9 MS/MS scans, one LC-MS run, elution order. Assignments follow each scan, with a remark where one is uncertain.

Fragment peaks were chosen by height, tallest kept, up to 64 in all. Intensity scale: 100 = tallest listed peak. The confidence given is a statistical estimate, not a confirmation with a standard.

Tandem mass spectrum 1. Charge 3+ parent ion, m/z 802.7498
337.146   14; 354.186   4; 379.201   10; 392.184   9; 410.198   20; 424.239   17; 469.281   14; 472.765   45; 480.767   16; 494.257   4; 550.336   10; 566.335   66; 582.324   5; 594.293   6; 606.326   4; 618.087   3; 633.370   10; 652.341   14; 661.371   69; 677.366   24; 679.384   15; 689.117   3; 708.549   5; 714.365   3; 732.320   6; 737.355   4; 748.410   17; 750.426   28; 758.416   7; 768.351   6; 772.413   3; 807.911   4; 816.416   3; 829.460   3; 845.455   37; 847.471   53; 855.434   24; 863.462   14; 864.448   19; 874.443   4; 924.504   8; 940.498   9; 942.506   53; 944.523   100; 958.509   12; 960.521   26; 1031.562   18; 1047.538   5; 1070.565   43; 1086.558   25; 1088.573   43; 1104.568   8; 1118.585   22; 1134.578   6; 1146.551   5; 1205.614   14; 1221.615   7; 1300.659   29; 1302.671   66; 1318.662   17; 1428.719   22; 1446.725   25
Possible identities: unknown

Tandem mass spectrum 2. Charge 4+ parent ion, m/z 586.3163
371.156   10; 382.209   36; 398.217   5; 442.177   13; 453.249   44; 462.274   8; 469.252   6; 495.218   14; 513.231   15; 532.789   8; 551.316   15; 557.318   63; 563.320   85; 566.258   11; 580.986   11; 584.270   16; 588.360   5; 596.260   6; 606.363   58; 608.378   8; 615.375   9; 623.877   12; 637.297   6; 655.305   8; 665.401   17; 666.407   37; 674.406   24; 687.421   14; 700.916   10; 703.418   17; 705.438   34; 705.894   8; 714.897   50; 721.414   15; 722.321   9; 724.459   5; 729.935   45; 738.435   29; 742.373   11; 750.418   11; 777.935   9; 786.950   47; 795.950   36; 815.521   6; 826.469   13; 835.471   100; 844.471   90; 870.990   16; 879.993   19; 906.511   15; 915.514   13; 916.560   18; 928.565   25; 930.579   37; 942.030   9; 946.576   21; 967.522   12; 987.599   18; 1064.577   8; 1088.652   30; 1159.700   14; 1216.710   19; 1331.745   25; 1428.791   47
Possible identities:
1. DSPAAAAAPDGATATKP(ox)KPPPIGPK	0.50
2. DSPAAAAAPDGATATKPKP(ox)PPIGPK	0.15
Ion assignments (best match): y(17)-H2O(2+) 835.471, y(17)(2+) 844.471, y(17)(3+) 563.320, y(16)-H2O(2+) 786.950, int PAAAAA 453.249, int PAAAA 382.209, y(16)(2+) 795.950, y(7) 705.438, y(15)(2+) 738.435, y(13)(2+) 674.406, y(9) 946.576, y(18)(2+) 879.993, y(13)-H2O(2+) 665.401, y(18)-H2O(2+) 870.990, b(7) 584.270, b(6) 513.231, y(19)-H2O(2+) 906.511, b(6)-H2O 495.218, y(19)(2+) 915.514, y(12)(2+) 623.877, b(7)-H2O 566.258, y(14)-H2O(2+) 700.916, b(4) 371.156, y(12)-NH3(2+) 615.375, y(20)-H2O(2+) 942.030, b(8) 655.305, int PPPIG 462.274, y(6) 608.378, b(8)-H2O 637.297, y(11)(2+) 588.360

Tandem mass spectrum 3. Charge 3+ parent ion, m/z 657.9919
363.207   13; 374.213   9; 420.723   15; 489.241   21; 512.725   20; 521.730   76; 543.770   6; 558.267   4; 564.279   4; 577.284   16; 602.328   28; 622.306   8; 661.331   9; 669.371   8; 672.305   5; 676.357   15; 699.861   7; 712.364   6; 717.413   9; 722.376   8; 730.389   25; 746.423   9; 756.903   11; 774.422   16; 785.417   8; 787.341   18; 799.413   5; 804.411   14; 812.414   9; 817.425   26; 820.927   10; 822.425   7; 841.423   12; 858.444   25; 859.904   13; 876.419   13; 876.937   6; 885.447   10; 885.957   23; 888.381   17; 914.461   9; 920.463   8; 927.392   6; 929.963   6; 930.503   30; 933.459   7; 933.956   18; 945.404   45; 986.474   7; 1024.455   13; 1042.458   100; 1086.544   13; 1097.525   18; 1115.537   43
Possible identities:
1. VGPPPAPSGGLPGTDNS(-h2o)DQAR	0.65
2. VGPPPAPSGGLPGTD(-h2o)NSDQAR	0.15
3. VGPPPAPSGGLPGTDNSD(-h2o)QAR	0.10
Ion assignments (best match): y(10) 1042.458, y(10)(2+) 521.730, y(9) 945.404, b(11) 930.503, b(10) 817.425, y(4) 489.241, y(10)-H2O(2+) 512.725, y(7) 787.341, y(8) 888.381, y(18)(2+) 859.904, y(10)-H2O 1024.455, y(3) 374.213, precursor(2+) 986.474, y(9)-H2O 927.392, y(6) 672.305, b(10)-H2O 799.413, y(5) 558.267

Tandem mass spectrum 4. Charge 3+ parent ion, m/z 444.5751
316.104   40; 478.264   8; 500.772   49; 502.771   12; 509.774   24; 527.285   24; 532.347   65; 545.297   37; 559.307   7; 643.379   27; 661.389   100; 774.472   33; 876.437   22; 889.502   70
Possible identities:
1. ELAEDIESLK(cam)K	0.65
2. ELAEDIESLKK(cam)	0.05
Ion assignments (best match): y(5) 661.389, y(7) 889.502, y(4) 532.347, y(8)-H2O(2+) 500.772, y(9)(2+) 545.297, y(6) 774.472, y(5)-H2O 643.379, y(8)(2+) 509.774

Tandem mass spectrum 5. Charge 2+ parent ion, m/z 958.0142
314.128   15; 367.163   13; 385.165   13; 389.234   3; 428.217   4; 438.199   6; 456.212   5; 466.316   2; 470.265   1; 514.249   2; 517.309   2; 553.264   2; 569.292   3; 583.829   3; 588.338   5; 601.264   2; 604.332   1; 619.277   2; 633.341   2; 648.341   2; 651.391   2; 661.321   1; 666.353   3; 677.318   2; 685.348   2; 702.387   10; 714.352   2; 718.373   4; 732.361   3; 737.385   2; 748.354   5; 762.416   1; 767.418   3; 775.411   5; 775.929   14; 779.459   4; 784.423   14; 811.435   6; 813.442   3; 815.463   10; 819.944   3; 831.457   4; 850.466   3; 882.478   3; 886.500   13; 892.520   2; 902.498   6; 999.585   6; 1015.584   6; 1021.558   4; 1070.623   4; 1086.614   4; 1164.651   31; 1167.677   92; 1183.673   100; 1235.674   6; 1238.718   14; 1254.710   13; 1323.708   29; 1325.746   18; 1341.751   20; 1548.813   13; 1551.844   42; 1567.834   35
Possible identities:
1. LYAPESAP(ox)ALALNAQIEK	0.55
2. LYAP(ox)ESAPALALNAQIEK	0.20
Ion assignments (best match): y(11) 1183.673, y(15) 1567.834, y(13) 1341.751, y(15)(2+) 784.423, y(12) 1254.710, y(8) 886.500, y(7) 815.463, y(6) 702.387, y(9) 999.585, y(16)-NH3(2+) 811.435, y(5) 588.338, y(15)-H2O(2+) 775.411, y(10) 1070.623, y(3) 389.234, y(16)(2+) 819.944, b(7) 732.361, y(11)-NH3(2+) 583.829, b(7)-H2O 714.352, y(6)-NH3 685.348, b(6) 661.321

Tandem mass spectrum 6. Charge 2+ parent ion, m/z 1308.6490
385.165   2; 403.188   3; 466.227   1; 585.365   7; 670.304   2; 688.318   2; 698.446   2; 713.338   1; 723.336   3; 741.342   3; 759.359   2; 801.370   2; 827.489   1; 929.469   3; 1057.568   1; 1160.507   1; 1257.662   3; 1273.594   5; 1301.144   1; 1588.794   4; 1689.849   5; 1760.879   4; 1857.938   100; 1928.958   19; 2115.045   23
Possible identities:
1. ATTEVGEAPATTTEAET(fo)TELPEIVK	0.45
2. ATTEVGEAPATTTEAETT(fo)ELPEIVK	0.45
Ion assignments (best match): y(17) 1857.938, y(20) 2115.045, y(18) 1928.958, y(5) 585.365, y(15) 1689.849, y(16) 1760.879, y(14) 1588.794, y(17)(2+) 929.469, y(11) 1257.662, b(4) 403.188, b(8)-H2O 741.342, b(7)-H2O 670.304, b(8) 759.359, b(7) 688.318, y(6) 698.446, b(4)-H2O 385.165, y(9) 1057.568, y(7) 827.489

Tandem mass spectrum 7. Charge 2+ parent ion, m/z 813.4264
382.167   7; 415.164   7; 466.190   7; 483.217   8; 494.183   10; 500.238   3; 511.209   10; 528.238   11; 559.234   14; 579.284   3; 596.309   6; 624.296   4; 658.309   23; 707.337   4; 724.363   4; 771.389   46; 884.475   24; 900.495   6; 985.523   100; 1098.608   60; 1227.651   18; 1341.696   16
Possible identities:
1. IGNNEITILVN(-nh3)DAEK	0.70
Ion assignments: y(9) 985.523, y(10) 1098.608, y(7) 771.389, y(8) 884.475, y(6) 658.309, y(11) 1227.651, y(12) 1341.696, y(5) 559.234, b(5) 528.238, b(7)-H2O 724.363, b(6)-NH3 624.296

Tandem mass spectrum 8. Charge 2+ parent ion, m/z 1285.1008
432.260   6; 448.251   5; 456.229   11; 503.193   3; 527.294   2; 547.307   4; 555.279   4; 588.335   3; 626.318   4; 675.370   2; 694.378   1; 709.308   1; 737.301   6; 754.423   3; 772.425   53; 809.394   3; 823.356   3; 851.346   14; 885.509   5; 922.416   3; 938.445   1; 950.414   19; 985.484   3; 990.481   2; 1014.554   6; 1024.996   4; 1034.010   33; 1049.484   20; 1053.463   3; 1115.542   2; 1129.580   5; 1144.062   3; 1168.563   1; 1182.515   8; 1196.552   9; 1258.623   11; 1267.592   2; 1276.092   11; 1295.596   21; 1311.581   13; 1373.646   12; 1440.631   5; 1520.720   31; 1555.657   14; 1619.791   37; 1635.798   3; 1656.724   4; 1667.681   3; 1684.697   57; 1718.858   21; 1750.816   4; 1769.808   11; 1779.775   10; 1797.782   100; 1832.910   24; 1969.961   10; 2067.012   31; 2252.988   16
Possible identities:
1. N(-nh3)NAGYPHNVVFDEDEIPSGVDVAK	0.35
2. NN(-nh3)AGYPHNVVFDEDEIPSGVDVAK	0.35
Ion assignments (best match): b(16) 1797.782, b(15) 1684.697, y(8) 772.425, y(15) 1619.791, y(19)(2+) 1034.010, y(14) 1520.720, y(19) 2067.012, y(17) 1832.910, y(16) 1718.858, b(10) 1049.484, b(9) 950.414, b(21) 2252.988, b(14) 1555.657, b(8) 851.346, b(12) 1311.581, y(13) 1373.646, precursor-H2O(2+) 1276.092, y(12) 1258.623, y(18) 1969.961, b(16)-H2O 1779.775, b(11) 1196.552, b(7) 737.301, y(10) 1014.554, y(11) 1129.580, y(9) 885.509, b(13) 1440.631, y(19)-H2O(2+) 1024.996, int PSGVDV 555.279, y(18)(2+) 985.484, b(15)-NH3 1667.681, a(8) 823.356, y(6) 588.335, a(9) 922.416, b(5) 503.193, y(21)(2+) 1144.062, y(7) 675.370, y(20)(2+) 1115.542, a(11) 1168.563, a(7) 709.308

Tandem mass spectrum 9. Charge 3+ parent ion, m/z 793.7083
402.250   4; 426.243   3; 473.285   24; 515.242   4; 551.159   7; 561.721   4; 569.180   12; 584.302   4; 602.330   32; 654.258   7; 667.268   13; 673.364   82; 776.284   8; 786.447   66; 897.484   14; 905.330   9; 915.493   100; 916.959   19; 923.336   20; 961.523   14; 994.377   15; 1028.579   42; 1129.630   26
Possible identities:
1. NSDIDPQEAQQTLEIAEANLR, carrying an aluminium ion in place of three protons (+23.958 Da) at an undetermined site	0.90
Ion assignments: y(8) 915.493, y(6) 673.364, y(7) 786.447, y(9) 1028.579, y(5) 602.330, y(10) 1129.630, y(4) 473.285, b(8) 923.336, b(9) 994.377, y(8)-H2O 897.484, b(5) 569.180, b(8)-H2O 905.330, b(7)-H2O 776.284, y(3) 402.250

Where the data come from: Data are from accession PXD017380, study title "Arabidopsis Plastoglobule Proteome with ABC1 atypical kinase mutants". Species of origin: Arabidopsis thaliana. Thylakoids pelleted from leaf homogenate; plastoglobules released by sonication and floated on sucrose, lyophilized; SDS-PAGE, lanes cut into 7 or 9 slices, in-gel trypsin digestion; label-free nano-LC-MS/MS on Q Exactive. The sample: strain: Col-0; time: 2.5 weeks growth; medium: soil, 16 hour photoperiod. Protein digestion was performed with trypsin. Mass spectrometer used: Q Exactive.